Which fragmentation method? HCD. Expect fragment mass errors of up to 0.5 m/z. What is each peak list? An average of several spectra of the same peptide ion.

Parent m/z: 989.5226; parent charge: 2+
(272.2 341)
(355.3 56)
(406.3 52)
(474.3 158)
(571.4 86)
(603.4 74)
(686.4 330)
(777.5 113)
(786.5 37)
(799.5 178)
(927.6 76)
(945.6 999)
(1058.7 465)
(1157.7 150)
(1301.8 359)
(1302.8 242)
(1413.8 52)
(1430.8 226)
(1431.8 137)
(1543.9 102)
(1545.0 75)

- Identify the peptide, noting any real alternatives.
  TGLYLEGSVLPATSDVDIK [0.99]

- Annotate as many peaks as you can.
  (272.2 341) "b3"
(355.3 56) "unassigned"
(406.3 52) "unassigned"
(474.3 158) "y4"
(571.4 86) "y5-H2O"
(603.4 74) "unassigned"
(686.4 330) "unassigned"
(777.5 113) "y7"
(786.5 37) "unassigned"
(799.5 178) "unassigned"
(927.6 76) "y9-H2O"
(945.6 999) "y9"
(1058.7 465) "y10"
(1157.7 150) "y11"
(1301.8 359) "y13"
(1302.8 242) "unassigned"
(1413.8 52) "y14-NH3"
(1430.8 226) "y14"
(1431.8 137) "y14 isotope"
(1543.9 102) "y15"
(1545.0 75) "y15 isotope"

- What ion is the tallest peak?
  Peak m/z 945.6 -> y9: the last 9 residues (PATSDVDIK), charge 1+.

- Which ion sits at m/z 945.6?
  m/z 945.6 is due to y9, that is, the last 9 residues (PATSDVDIK), charge 1+.

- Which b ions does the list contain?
  b3.

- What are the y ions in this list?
  y4, y7, y9, y10, y11, y13, y14 and y15.